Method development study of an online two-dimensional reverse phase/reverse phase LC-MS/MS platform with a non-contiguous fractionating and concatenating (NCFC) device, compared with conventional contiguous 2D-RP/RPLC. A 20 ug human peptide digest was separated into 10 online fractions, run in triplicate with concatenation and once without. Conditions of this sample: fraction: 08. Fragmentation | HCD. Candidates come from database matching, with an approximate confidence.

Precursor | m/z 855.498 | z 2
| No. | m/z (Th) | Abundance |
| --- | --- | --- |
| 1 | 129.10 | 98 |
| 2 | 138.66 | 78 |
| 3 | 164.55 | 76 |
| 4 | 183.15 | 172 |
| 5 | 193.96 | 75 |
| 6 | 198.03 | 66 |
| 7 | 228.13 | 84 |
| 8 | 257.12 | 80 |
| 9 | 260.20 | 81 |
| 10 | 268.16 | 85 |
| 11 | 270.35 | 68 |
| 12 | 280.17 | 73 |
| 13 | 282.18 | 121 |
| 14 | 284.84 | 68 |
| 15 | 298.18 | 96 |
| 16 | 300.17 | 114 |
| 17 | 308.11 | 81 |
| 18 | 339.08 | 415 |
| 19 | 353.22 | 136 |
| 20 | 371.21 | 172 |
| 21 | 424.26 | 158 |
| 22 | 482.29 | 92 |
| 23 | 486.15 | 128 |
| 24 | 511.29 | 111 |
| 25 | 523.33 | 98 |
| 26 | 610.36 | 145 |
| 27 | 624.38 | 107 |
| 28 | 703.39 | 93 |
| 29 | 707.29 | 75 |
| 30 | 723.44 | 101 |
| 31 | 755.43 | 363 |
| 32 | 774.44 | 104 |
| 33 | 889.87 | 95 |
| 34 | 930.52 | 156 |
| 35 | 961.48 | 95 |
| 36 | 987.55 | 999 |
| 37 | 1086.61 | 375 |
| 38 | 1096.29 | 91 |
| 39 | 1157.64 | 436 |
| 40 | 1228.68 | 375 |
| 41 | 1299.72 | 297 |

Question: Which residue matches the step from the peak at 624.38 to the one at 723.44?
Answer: The observed gap, 99.06, agrees with the residue mass of valine (V), 99.07.

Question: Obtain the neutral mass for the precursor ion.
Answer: 1708.981 Da, i.e. (m/z − 1.00728) × 2.

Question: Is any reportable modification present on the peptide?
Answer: Modifications to report: none.

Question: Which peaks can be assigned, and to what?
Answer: y2 (260.20); y6 (703.39); y7 (774.44); y9 (930.52); y10 (987.55); y11 (1086.61); y12 (1157.64); y13 (1228.68); y14 (1299.72); y16^2 (755.43); b3 (298.18); b5 (482.29); b7 (624.38); b8 (723.44); y1-18 (129.10); b3-18 (280.17); int. AVG (228.13); int. PLA (282.18); int. PLAA (353.22); int. PLAAA (424.26)

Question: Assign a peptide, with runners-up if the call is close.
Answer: LSPLAAAVGGVASQEVLK
Reliability: very high